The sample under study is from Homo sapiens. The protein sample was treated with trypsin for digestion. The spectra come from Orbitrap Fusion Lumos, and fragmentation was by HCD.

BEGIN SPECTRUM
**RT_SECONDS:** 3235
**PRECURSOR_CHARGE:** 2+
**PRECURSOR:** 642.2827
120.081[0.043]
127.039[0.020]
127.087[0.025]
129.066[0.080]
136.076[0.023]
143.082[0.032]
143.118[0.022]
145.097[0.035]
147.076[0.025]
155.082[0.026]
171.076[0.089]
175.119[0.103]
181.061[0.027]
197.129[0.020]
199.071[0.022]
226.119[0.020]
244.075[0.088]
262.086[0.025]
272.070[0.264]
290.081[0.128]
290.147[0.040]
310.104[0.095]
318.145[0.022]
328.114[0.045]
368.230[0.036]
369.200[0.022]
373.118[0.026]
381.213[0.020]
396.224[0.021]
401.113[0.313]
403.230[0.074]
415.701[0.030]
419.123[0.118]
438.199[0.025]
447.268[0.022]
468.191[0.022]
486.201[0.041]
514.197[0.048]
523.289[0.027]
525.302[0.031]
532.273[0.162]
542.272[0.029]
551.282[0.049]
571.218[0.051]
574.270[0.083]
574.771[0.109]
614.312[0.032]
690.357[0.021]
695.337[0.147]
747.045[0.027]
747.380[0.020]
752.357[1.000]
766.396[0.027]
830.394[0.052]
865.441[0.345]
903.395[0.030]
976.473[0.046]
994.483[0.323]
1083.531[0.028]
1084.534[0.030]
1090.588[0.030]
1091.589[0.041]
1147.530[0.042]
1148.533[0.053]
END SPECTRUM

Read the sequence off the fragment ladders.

The neutral mass is 1282.551 Da for the 2+ precursor at m/z 642.2827.

From the C-terminus, the y series, with water plus one proton (19.018) as its origin:
y1 175.119: +156.101 = R
y2 290.147: +115.028 = D
y3 403.230: +113.083 = L/I
y4 532.273: +129.043 = E
y5 695.337: +163.064 = Y
y6 752.357: +57.020 = G
y7 865.441: +113.084 = L/I
y8 994.483: +129.042 = E
The whole peptide (MH+) lies 289.08 above the last y ion, matching a gap that may be C(+57.02) + E (this step gives no order)

The b series is read from the N-terminus and starts from a proton (1.007):
b2 290.081: +289.074 = a gap that may be C(+57.02) + E (this step gives no order)
b3 419.123: +129.042 = E

The steps fix [gap 289.074]ELGYELDR, where a mass stands for residues that they leave open. Leu and Ile weigh the same, so both are written L.

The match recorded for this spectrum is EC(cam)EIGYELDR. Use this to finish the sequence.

The gap of 289.074 is EC(cam), calculated 289.073.
Whole peptide: calculated 1282.550 Da, measured 1282.551.

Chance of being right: 0.99
What each peak is:
175.119 y1
290.147 y2
403.230 y3
532.273 y4
695.337 y5
752.357 y6
865.441 y7
994.483 y8
290.081 b2
419.123 b3
976.473 y8-H2O
272.070 b2-H2O
401.113 b3-H2O
514.197 b4-H2O
571.218 b5-H2O
262.086 a2
136.076 immonium Y